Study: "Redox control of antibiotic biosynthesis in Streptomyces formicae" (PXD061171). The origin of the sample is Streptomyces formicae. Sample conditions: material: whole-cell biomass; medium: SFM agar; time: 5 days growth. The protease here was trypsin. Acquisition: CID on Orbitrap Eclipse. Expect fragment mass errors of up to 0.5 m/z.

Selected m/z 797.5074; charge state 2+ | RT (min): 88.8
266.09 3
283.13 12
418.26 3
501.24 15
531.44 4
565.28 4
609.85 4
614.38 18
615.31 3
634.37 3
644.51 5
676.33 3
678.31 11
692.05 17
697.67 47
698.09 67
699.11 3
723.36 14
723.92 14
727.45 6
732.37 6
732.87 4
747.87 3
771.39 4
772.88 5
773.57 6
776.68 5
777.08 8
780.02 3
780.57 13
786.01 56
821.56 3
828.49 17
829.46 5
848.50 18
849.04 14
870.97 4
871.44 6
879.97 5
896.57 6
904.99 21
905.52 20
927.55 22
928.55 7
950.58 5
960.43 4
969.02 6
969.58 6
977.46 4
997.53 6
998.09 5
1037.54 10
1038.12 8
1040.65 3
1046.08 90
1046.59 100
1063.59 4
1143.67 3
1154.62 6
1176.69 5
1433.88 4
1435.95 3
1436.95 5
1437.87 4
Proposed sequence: [TMTpro]-LLIELQEK[TMTpro] (prob. 95%)
Precursor mass error: +0.3 ppm
Share of listed intensity explained: 18%
Cleavages seen: 5 of 7
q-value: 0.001
Taxon: Streptomyces formicae
Observed mass: 1593.000 Da
Order not fixed by the main ion series: L5-E7
Annotation: 418.26 is b1, 531.44 is b2, 644.51 is b3, 773.57 is b4, 821.56 is y4, 950.58 is y5, 997.53 is b6-NH3, 1046.59 is y6-NH3, 1063.59 is y6, 1143.67 is b7, 1176.69 is y7